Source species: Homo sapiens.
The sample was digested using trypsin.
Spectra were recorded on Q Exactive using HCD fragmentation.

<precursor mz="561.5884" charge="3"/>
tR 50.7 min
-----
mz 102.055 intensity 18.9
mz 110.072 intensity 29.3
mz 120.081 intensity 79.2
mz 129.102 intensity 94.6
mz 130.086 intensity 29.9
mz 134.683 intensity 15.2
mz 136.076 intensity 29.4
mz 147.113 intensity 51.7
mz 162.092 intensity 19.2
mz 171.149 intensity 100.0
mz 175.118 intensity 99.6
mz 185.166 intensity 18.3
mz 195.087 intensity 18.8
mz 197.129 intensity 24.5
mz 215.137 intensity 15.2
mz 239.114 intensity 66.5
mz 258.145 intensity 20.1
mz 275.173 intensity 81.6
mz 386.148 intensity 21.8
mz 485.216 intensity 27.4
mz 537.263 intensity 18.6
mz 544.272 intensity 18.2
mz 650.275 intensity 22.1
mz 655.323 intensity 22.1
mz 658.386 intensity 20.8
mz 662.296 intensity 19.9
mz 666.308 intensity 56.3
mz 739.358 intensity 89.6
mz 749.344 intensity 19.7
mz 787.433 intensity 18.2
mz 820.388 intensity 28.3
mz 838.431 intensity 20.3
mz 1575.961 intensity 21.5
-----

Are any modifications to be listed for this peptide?
Yes. To be listed: oxidation on M3 and oxidation on M9.

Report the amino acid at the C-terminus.
Lysine, written K.

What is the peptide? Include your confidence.
THM(+15.99)VVANTM(+15.99)EDFQK
Reliability: high
Competing matches: none

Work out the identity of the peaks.
102.055: imm(E), 110.072: imm(H), 120.081: imm(F), 129.102: y(1)-18, 130.086: y(1)-17, 147.113: y(1), 239.114: b(2), 258.145: y(2)-17, 275.173: y(2), 386.148: b(3), 485.216: b(4), 537.263: y(4), 655.323: b(6), 666.308: y(5), 749.344: y(6)-64

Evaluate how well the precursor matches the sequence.
Theoretical m/z 561.5886; mass error -0.4 ppm.

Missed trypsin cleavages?
No, none.

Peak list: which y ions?
y1, y2, y4 and y5.

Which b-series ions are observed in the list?
b2, b3, b4 and b6.